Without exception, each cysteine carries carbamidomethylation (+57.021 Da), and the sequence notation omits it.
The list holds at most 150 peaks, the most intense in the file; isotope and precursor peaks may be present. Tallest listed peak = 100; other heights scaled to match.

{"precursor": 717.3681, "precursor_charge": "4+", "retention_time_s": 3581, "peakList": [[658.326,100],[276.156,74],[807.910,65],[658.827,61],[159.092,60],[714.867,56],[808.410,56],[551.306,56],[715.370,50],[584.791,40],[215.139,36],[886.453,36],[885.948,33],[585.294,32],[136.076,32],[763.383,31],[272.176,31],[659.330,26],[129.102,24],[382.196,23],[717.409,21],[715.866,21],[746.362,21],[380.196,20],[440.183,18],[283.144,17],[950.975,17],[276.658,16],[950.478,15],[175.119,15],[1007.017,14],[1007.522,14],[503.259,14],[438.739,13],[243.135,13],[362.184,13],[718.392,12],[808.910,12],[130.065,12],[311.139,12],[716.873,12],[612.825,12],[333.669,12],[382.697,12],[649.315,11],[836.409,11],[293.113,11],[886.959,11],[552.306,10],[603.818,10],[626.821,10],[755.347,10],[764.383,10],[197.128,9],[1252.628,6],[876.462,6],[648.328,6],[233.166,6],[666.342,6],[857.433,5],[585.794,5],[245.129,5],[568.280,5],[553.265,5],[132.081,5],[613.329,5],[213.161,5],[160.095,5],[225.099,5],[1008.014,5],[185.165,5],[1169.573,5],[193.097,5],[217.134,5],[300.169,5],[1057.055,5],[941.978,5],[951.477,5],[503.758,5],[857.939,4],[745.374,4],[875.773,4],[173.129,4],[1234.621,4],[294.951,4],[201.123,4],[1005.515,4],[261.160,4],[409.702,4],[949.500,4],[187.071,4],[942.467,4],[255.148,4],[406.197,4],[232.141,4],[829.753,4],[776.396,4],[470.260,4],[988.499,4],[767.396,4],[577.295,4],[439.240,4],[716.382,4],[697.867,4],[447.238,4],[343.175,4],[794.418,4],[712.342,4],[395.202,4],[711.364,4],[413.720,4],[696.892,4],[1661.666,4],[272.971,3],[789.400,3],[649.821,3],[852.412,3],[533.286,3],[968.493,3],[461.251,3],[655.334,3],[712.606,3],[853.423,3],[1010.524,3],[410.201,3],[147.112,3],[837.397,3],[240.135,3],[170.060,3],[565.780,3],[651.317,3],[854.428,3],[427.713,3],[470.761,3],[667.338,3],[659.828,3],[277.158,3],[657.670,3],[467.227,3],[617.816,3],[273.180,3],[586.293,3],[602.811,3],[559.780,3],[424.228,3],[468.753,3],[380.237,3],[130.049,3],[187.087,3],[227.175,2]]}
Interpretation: EIHSCKVLEGVWIFYELPN[+0.9840]YRGR (confidence 99%)
Elemental formula: C132H196N34O36S; Calculated monoisotopic mass: 2865.4272 Da; Precursor error: +5.6 ppm; Intensity explained: 82%; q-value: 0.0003; Protein match: Gamma-crystallin S (CRYGS, P22914); Organism: Homo sapiens; Order not fixed by the main ion series: E1-I2, C5-K6, Y20-R21
Identified fragments: immonium Y (136.08); immonium W (159.09); immonium W isotope (160.10); y1 (175.12); int VL-CO (185.17); int EG (187.07); int VL (213.16); a2 (215.14); int HS (225.10); y2 (232.14); int IF-CO (233.17); b2 (243.14); int IF (261.16); int WI-CO (272.18); int WI-CO isotope (273.18); y4++ (276.16); y4++ isotope (276.66); y4++ 2nd isotope (277.16); int FY-CO (283.14); int YE (293.11); int WI (300.17); int FY (311.14); y5++ (333.67); int GVW (343.18); b3-H2O (362.18); b3 (380.20); y6++ (382.20); y6++ isotope (382.70); int YEL (406.20); b7++ (427.71); y7++ (438.74); y7++ isotope (439.24); int FYE (440.18); int WIF (447.24); b4 (467.23); y8++ (503.26); y8++ isotope (503.76); y4 (551.31); y4 isotope (552.31); int IFYE (553.27); b10-H2O++ (568.28); b10++ (577.30); y9++ (584.79); y9++ isotope (585.29); y9++ 2nd isotope (585.79); y9++ 3rd isotope (586.29); b11-H2O++ (617.82); b11++ (626.82); y5-NH3 (649.32); y10++ (658.33); y10++ isotope (658.83); y10++ 2nd isotope (659.33); y10++ 3rd isotope (659.83); y5 (666.34); y11++ (714.87); y11++ isotope (715.37); y11++ 2nd isotope (715.87); y6-NH3 (746.36); b6 (755.35); y6 (763.38); y6 isotope (764.38); b13-H2O++ (767.40); b13++ (776.40); y12++ (807.91); y12++ isotope (808.41); y12++ 2nd isotope (808.91); y20+++ (829.75); b7-H2O (836.41); b7-NH3 (837.40); y13++ (857.43); y13++ isotope (857.94); y7 (876.46); y14++ (885.95); y14++ isotope (886.45); y14++ 2nd isotope (886.96); b8-H2O (949.50); y15++ (950.48); y15++ isotope (950.98); y15++ 2nd isotope (951.48); y8-NH3 (988.50); y8 (1005.52); y16++ (1007.02); y16++ isotope (1007.52); b11-H2O (1234.62); b11 (1252.63)

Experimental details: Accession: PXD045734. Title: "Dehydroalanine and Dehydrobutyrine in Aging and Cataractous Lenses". Sample from Homo sapiens. The sample was digested using trypsin. For these measurements the instrument was Q Exactive and fragmentation was done by HCD.